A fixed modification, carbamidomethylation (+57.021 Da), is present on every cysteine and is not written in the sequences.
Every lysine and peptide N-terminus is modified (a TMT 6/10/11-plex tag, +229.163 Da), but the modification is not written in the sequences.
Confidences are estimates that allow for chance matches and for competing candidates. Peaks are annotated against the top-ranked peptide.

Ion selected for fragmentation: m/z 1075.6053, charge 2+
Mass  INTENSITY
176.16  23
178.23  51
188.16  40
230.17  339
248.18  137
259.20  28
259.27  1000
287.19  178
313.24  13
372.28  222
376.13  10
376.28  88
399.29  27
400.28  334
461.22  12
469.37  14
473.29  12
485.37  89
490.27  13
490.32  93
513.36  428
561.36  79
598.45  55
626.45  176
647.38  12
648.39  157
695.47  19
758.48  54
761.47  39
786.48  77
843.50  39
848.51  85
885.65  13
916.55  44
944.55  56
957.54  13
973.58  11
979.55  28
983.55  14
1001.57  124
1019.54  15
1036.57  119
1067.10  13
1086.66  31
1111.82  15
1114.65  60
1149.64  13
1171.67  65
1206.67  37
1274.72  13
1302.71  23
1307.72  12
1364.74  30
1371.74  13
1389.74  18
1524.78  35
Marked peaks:
y1 376.28
y2 490.32
y3 561.36
y4 648.39
y5 761.47
y6 848.51
y7 979.55
y8 1036.57
y9 1149.64
y10 1206.67
y11 1307.72
y12 1364.74
y13 1524.78
b1 287.19
b2 400.28
b3 513.36
b4 626.45
b5 786.48
b6 843.50
b7 944.55
b8 1001.57
b9 1114.65
b10 1171.67
b11 1302.71
b12 1389.74
y2-NH3 473.29
y8-NH3 1019.54
b8-H2O 983.55
b12-H2O 1371.74
a1 259.20
a2 372.28
a3 485.37
a4 598.45
a5 758.48
a7 916.55
a8 973.58
a9 1086.66
a11 1274.72
p-NH3²⁺ 1067.10
internal CGTG 376.13
whole tag 230.17
Shortlist:
  GILICGTGIGMSISANK - confident, 99%
Modified residues: only the fixed ones
Calculated monoisotopic mass: 2149.2005 Da
Bond coverage: 16 of 16
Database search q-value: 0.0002
Protein match: Putative sugar phosphate isomerase YwlF (ywlF, P39156)
Taxon: Bacillus subtilis
Observed mass: 2149.196 Da

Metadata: The specimen is from Bacillus subtilis PY79. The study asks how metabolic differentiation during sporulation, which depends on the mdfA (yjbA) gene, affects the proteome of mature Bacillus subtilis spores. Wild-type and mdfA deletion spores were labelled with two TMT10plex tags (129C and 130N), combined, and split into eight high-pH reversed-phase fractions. Sample conditions: strain: PY79; material: mature spores; extract: high pH reversed-phase peptide fraction; fraction: 8. Digestion enzyme: trypsin. Instrument | Orbitrap Fusion.